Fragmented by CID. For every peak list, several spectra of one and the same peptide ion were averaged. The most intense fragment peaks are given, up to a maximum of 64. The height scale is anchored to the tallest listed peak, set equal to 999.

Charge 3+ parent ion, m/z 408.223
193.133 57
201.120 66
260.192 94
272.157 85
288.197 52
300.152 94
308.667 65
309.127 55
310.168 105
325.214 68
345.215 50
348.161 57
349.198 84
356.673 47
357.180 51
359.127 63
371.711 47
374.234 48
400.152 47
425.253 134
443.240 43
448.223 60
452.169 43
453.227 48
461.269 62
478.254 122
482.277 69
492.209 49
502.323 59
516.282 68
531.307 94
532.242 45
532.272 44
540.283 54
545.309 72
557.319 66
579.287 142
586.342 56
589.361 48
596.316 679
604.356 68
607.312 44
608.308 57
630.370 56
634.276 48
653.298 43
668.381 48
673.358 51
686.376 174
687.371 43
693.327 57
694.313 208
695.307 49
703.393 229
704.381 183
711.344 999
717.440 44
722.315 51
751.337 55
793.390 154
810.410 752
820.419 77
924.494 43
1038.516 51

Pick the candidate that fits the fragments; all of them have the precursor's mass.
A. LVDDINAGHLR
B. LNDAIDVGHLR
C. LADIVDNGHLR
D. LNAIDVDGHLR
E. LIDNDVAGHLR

Option C: LADIVDNGHLR.

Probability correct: 0.99
Labelled peaks:
mz,ion
272.16,a3
288.20,y2
300.15,b3
309.13,internal NGH
425.25,y3
482.28,y4
579.29,y5-NH3
596.32,y5
693.33,y6-H2O
694.31,y6-NH3
695.31,y6-NH3 13C
711.34,y6
793.39,y7-NH3
810.41,y7
1038.52,y9